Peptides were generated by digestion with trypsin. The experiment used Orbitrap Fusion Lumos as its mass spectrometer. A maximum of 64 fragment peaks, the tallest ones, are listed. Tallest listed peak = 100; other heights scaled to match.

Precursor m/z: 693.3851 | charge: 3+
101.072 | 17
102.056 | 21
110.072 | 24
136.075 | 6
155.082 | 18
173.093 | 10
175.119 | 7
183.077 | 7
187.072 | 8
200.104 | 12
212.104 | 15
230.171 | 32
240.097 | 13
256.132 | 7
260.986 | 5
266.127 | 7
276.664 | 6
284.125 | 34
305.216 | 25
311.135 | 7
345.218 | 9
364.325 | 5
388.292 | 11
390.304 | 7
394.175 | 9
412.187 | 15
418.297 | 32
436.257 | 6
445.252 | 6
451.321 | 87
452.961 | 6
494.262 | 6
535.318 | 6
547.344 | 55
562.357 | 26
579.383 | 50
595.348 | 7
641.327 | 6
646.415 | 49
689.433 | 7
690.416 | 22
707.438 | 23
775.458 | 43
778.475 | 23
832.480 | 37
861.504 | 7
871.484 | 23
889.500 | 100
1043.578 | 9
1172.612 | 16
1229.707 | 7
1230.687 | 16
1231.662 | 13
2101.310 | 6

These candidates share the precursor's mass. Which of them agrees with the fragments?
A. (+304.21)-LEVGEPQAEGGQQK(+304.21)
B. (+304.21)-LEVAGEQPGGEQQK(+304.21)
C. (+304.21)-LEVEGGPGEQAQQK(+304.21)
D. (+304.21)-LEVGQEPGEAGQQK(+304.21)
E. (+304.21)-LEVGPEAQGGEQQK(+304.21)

Answer: C

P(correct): 0.99
Annotated peaks: 101.072 is immonium Q; 102.056 is immonium E; 155.082 is internal GP; 187.072 is internal EG; 200.104 is internal QA; 212.104 is internal GGP; 284.125 is internal PGE; 305.216 is whole tag; 390.304 is a1; 412.187 is internal PGEQ; 418.297 is b1; 445.252 is y5-NH3^2; 451.321 is y1; 547.344 is b2; 562.357 is y2-NH3; 579.383 is y2; 646.415 is b3; 689.433 is y3-H2O; 690.416 is y3-NH3; 707.438 is y3; 775.458 is b4; 778.475 is y4; 832.480 is b5; 861.504 is a6; 871.484 is b6-H2O; 889.500 is b6; 1043.578 is b8; 1172.612 is b9